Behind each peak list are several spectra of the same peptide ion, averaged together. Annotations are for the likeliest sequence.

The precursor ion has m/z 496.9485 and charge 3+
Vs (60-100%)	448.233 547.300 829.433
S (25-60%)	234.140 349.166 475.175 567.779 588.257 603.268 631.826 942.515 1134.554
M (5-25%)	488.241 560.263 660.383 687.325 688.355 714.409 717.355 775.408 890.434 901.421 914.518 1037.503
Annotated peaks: 234.140 (y2), 349.166 (y3), 448.233 (y4), 475.175 (int. PFDD), 488.241 (int. KPFD), 547.300 (y5), 567.779 (y10 2+), 588.257 (int. PFDDL), 631.826 (y11 2+), 660.383 (y6), 687.325 (int. PFDDLV), 714.409 (b6), 775.408 (y7), 829.433 (b7), 890.434 (y8), 914.518 (a8), 942.515 (b8), 1037.503 (y9), 1134.554 (y10)
ID: LLKPFDDLVVDSK
P(correct): 99%
PTMs: none
Elemental formula: C69H113N15O21
Theoretical neutral mass: 1487.8235 Da
Backbone bonds with an ion: 10 of 12
Order not fixed by the main ion series: S12-K13

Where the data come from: Sample organism: Zea mays. Fragmentation method: CID.